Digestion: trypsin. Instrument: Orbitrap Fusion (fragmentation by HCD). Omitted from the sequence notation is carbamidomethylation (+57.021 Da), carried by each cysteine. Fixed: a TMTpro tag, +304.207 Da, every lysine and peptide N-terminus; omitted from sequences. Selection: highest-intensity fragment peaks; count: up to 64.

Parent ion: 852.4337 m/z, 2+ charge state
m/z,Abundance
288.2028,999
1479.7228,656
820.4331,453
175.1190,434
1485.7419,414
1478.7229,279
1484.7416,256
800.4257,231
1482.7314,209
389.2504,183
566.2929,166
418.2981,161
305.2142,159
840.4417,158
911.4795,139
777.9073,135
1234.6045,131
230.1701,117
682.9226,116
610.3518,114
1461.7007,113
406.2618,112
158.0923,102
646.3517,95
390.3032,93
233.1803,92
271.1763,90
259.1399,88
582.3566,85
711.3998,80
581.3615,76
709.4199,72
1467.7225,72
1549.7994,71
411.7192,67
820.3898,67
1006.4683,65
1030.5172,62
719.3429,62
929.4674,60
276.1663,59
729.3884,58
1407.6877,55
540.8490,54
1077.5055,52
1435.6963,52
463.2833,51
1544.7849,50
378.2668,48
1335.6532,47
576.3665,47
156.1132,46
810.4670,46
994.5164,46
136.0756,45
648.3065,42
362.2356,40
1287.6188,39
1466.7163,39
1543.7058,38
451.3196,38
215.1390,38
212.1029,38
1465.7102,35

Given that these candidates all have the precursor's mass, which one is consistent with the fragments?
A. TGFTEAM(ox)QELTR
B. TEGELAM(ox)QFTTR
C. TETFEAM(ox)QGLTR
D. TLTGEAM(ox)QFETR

Candidate A, TGFTEAM(ox)QELTR. Matched b and y fragment ions: 10 for A, 3 for B, 4 for C and 3 for D.

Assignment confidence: 99%
Fragment matches: y1-NH3+ 158.0923 | y1+ 175.1190 | y2-NH3+ 259.1399 | y2+ 276.1663 | tag ion 305.2142 | a1+ 378.2668 | y3+ 389.2504 | b1+ 406.2618 | b2+ 463.2833 | a3+ 582.3566 | b3+ 610.3518 | y5+ 646.3517 | b4+ 711.3998 | y6-CH4SO+ 729.3884 | y7-CH4SO+ 800.4257 | precursor-CH4SO++ 820.4331 | b5+ 840.4417 | b6+ 911.4795 | y8-CH4SO+ 929.4674 | b7-CH4SO+ 994.5164 | y9-CH4SO+ 1030.5172 | y11-CH4SO+ 1234.6045